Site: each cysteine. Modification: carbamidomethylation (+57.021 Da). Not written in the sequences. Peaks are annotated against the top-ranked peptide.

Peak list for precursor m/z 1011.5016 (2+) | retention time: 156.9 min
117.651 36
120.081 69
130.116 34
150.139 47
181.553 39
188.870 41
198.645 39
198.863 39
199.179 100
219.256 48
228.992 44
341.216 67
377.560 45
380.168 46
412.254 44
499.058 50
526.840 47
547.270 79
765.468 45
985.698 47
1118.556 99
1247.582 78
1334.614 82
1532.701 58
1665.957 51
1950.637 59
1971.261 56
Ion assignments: 199.18 (a2); 1334.61 (y13); 547.27 (y5); 1247.58 (y12); 120.08 (F immonium); 341.22 (b3); 412.25 (b4)
What it could be:
1) LINAFESEGGASWLAEEAK (confidence 90%)
Modified residues: none
Elemental formula: C90H136N22O31
Precursor mass error: +7.1 ppm
Bonds covered: 5 of 18
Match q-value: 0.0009
Protein: CBM20 domain-containing protein (LOC112295256, A0A2K1J155)
Organism: Physcomitrium patens
Measured neutral mass: 2020.989 Da

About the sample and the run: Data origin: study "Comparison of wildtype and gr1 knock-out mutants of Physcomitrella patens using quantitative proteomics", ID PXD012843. The origin of the sample is Physcomitrium patens. Recorded for this sample: material: protonema; treatment: high light; time: 1 h; mixed genotypes: wild type background (plastid roGFP2 sensor line) and gr1 knockout. Peptides were generated by digestion with trypsin. Spectra from Q Exactive, fragmentation method HCD.